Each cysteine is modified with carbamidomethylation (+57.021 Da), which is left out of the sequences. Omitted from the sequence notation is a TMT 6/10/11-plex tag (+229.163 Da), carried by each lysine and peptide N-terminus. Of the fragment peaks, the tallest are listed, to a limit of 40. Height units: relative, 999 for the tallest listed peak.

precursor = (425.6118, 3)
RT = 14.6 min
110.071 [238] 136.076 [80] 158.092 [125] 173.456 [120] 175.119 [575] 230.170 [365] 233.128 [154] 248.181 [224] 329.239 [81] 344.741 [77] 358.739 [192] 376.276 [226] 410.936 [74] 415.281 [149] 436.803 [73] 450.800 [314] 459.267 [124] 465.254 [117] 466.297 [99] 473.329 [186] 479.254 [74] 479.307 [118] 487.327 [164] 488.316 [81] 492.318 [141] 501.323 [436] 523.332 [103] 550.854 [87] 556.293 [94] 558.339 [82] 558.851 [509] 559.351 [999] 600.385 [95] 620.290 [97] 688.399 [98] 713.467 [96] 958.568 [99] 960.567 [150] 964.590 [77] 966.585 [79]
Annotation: y1 +R = 175.119 | y5 = 559.351 | y6 +E = 688.399 | b2(2+) +KE = 358.739 | b3(2+) +L = 415.281 | b4(2+) +A = 450.800 | b5(2+) +T = 501.323 | b6(2+) +V = 550.854 | y1-17 = 158.092 | b5-18(2+) = 492.318 | tag ion = 230.170
Proposed sequence: KELATVR - 0.98
Molecular formula: C51[13C]8H105N13[15N]2O15
Theoretical neutral mass: 1273.8124 Da
Precursor error: +0.9 ppm
Share of listed intensity explained: 48%
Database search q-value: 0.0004
From protein: Large ribosomal subunit protein uL6 (RPL9, P32969)
Precursor neutral mass: 1273.814 Da
Residues whose order the peaks leave open: none

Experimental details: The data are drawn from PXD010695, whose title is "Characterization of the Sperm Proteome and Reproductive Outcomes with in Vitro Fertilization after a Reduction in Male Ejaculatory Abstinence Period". In terms of species, the sample is from Homo sapiens. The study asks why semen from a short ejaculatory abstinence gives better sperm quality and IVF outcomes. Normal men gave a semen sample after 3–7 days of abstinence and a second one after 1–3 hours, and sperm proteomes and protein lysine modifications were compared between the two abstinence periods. The sample: material: sperm from semen; clinical group: normal. Protease: trypsin. Which instrument and fragmentation? Orbitrap Fusion and HCD.